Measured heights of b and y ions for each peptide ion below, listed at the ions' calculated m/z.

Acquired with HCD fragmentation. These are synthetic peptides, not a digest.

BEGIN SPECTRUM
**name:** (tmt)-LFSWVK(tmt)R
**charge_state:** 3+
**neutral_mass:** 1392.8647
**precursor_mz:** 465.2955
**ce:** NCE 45
peak | Peak m/z | intensity | ion
1 | 175.12 | 999 | y1
2 | 266.69 | 30 | y2²⁺
3 | 316.23 | 30 | y3²⁺
4 | 343.25 | 809 | b1
5 | 409.27 | 40 | y4²⁺
6 | 452.78 | 50 | y5²⁺
7 | 490.32 | 679 | b2
8 | 526.32 | 100 | y6²⁺
9 | 532.38 | 50 | y2
10 | 577.35 | 759 | b3
11 | 631.45 | 40 | y3
12 | 763.43 | 210 | b4
13 | 817.52 | 50 | y4
14 | 862.50 | 60 | b5
15 | 904.56 | 80 | y5
16 | 1051.62 | 70 | y6
END SPECTRUM

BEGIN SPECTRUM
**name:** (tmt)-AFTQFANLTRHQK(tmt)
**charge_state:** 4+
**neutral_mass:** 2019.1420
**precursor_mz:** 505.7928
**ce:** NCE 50
peak | Peak m/z | intensity | ion
1 | 301.21 | 999 | b1
2 | 321.20 | 80 | y3²⁺
3 | 376.28 | 260 | y1
4 | 399.25 | 20 | y4²⁺
5 | 448.28 | 679 | b2
6 | 449.77 | 50 | y5²⁺
7 | 504.33 | 210 | y2
8 | 506.32 | 90 | y6²⁺
9 | 549.32 | 320 | b3
10 | 563.34 | 60 | y7²⁺
11 | 598.86 | 50 | y8²⁺
12 | 641.39 | 130 | y3
13 | 672.39 | 20 | y9²⁺
14 | 677.38 | 230 | b4
15 | 824.45 | 20 | b5
END SPECTRUM

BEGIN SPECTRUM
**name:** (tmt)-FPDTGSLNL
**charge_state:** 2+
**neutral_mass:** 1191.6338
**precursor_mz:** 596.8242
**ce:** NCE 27
peak | Peak m/z | intensity | ion
1 | 132.10 | 70 | y1
2 | 246.14 | 529 | y2
3 | 377.24 | 140 | b1
4 | 589.32 | 230 | b3
5 | 690.37 | 160 | b4
6 | 747.39 | 290 | b5
7 | 816.41 | 649 | y8
8 | 834.42 | 999 | b6
9 | 947.50 | 729 | b7
10 | 1061.55 | 120 | b8
END SPECTRUM

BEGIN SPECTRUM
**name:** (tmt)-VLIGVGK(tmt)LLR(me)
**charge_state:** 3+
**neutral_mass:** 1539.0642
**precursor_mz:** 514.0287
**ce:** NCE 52
peak | Peak m/z | intensity | ion
1 | 189.13 | 999 | y1
2 | 302.22 | 80 | y2
3 | 329.24 | 949 | b1
4 | 415.29 | 260 | y5²⁺
5 | 442.32 | 749 | b2
6 | 493.34 | 40 | y7²⁺
7 | 549.88 | 80 | y8²⁺
8 | 555.41 | 210 | b3
9 | 563.39 | 100 | b7²⁺
10 | 606.42 | 40 | y9²⁺
11 | 612.43 | 350 | b4
12 | 711.50 | 60 | b5
13 | 768.52 | 70 | b6
14 | 829.58 | 40 | y5
15 | 928.65 | 20 | y6
16 | 985.67 | 70 | y7
17 | 1098.76 | 40 | y8
18 | 1211.84 | 40 | y9
END SPECTRUM

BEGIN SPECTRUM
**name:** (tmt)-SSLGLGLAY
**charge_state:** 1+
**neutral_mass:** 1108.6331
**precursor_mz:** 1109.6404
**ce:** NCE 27
peak | Peak m/z | intensity | ion
1 | 317.20 | 70 | b1
2 | 404.23 | 110 | b2
3 | 517.32 | 330 | b3
4 | 574.34 | 270 | b4
5 | 593.33 | 10 | y6
6 | 687.42 | 609 | b5
7 | 706.41 | 20 | y7
8 | 744.45 | 490 | b6
9 | 793.45 | 20 | y8
10 | 857.53 | 999 | b7
11 | 928.57 | 999 | b8
END SPECTRUM

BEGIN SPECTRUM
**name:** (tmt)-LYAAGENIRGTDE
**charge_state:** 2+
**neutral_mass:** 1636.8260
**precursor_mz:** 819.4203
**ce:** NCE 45
peak | Peak m/z | intensity | ion
1 | 148.06 | 80 | y1
2 | 263.09 | 150 | y2
3 | 343.25 | 999 | b1
4 | 364.14 | 10 | y3
5 | 467.22 | 30 | y8²⁺
6 | 506.32 | 679 | b2
7 | 577.26 | 90 | y5
8 | 577.35 | 689 | b3
9 | 648.39 | 390 | b4
10 | 690.34 | 60 | y6
11 | 705.41 | 410 | b5
12 | 804.38 | 110 | y7
13 | 834.46 | 340 | b6
14 | 933.43 | 30 | y8
15 | 948.50 | 210 | b7
16 | 990.45 | 50 | y9
17 | 1061.49 | 50 | y10
18 | 1132.52 | 60 | y11
19 | 1295.59 | 50 | y12
END SPECTRUM

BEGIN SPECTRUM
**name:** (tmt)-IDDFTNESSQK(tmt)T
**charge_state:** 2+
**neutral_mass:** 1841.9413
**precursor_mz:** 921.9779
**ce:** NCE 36
peak | Peak m/z | intensity | ion
1 | 343.25 | 210 | b1
2 | 458.28 | 470 | b2
3 | 477.32 | 230 | y2
4 | 573.31 | 999 | b3
5 | 605.38 | 120 | y3
6 | 692.41 | 240 | y4
7 | 720.38 | 190 | b4
8 | 779.45 | 290 | y5
9 | 821.42 | 140 | b5
10 | 862.45 | 190 | b11²⁺
11 | 908.49 | 130 | y6
12 | 935.47 | 190 | b6
13 | 1022.53 | 170 | y7
14 | 1064.51 | 270 | b7
15 | 1123.58 | 220 | y8
16 | 1151.54 | 170 | b8
17 | 1238.57 | 90 | b9
18 | 1270.65 | 280 | y9
19 | 1366.63 | 120 | b10
20 | 1385.67 | 150 | y10
21 | 1500.70 | 160 | y11
END SPECTRUM

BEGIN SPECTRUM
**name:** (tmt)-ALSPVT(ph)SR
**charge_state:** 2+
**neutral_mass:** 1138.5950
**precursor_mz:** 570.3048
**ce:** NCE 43
peak | Peak m/z | intensity | ion
1 | 175.12 | 999 | y1
2 | 262.15 | 250 | y2
3 | 301.21 | 569 | b1
4 | 414.29 | 320 | b2
5 | 501.32 | 679 | b3
6 | 697.44 | 70 | b5
7 | 878.46 | 80 | b6
END SPECTRUM

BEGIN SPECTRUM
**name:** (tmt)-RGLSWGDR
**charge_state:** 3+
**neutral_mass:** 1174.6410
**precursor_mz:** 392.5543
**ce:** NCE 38
peak | Peak m/z | intensity | ion
1 | 175.12 | 999 | y1
2 | 193.64 | 130 | b1²⁺
3 | 222.15 | 70 | b2²⁺
4 | 278.69 | 30 | b3²⁺
5 | 290.15 | 40 | y2
6 | 322.21 | 110 | b4²⁺
7 | 347.17 | 739 | y3
8 | 415.25 | 60 | b5²⁺
9 | 443.76 | 130 | b6²⁺
10 | 501.27 | 340 | b7²⁺
11 | 533.25 | 380 | y4
12 | 620.28 | 270 | y5
13 | 643.41 | 40 | b4
14 | 733.36 | 40 | y6
15 | 790.38 | 110 | y7
END SPECTRUM

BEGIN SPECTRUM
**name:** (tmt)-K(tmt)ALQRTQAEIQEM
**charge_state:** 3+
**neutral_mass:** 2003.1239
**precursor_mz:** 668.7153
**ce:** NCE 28
peak | Peak m/z | intensity | ion
1 | 150.06 | 348 | y1
2 | 279.10 | 109 | y2
3 | 294.22 | 43 | b1²⁺
4 | 329.74 | 22 | b2²⁺
5 | 386.28 | 65 | b3²⁺
6 | 407.16 | 109 | y3
7 | 450.31 | 43 | b4²⁺
8 | 520.24 | 22 | y4
9 | 528.36 | 65 | b5²⁺
10 | 587.43 | 22 | b1
11 | 642.91 | 109 | b7²⁺
12 | 678.43 | 87 | b8²⁺
13 | 742.95 | 869 | b9²⁺
14 | 799.49 | 804 | b10²⁺
15 | 863.52 | 999 | b11²⁺
16 | 928.04 | 326 | b12²⁺
END SPECTRUM

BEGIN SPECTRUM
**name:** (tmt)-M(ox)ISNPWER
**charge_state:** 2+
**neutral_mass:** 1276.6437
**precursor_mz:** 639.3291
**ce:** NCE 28
peak | Peak m/z | intensity | ion
1 | 175.12 | 999 | y1
2 | 304.16 | 50 | y2
3 | 377.21 | 190 | b1
4 | 490.29 | 70 | b2
5 | 577.32 | 50 | b3
6 | 587.29 | 190 | y4
7 | 691.36 | 310 | b4
8 | 701.34 | 60 | y5
9 | 788.37 | 110 | y6
10 | 901.45 | 100 | y7
11 | 974.50 | 40 | b6
12 | 1103.54 | 60 | b7
END SPECTRUM

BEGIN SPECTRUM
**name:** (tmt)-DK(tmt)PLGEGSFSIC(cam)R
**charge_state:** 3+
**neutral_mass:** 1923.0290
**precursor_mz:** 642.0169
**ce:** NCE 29
peak | Peak m/z | intensity | ion
1 | 175.12 | 480 | y1
2 | 345.20 | 759 | b1
3 | 351.73 | 879 | b2²⁺
4 | 456.80 | 689 | b4²⁺
5 | 485.31 | 260 | b5²⁺
6 | 535.27 | 50 | y4
7 | 549.83 | 979 | b6²⁺
8 | 578.34 | 190 | b7²⁺
9 | 611.80 | 160 | y11²⁺
10 | 621.86 | 340 | b8²⁺
11 | 682.33 | 80 | y5
12 | 695.39 | 160 | b9²⁺
13 | 702.46 | 70 | b2
14 | 738.91 | 759 | b10²⁺
15 | 790.43 | 999 | y12²⁺
16 | 795.45 | 450 | b11²⁺
17 | 826.39 | 430 | y7
18 | 875.47 | 460 | b12²⁺
19 | 955.43 | 60 | y8
20 | 1012.45 | 330 | y9
21 | 1222.59 | 390 | y11
END SPECTRUM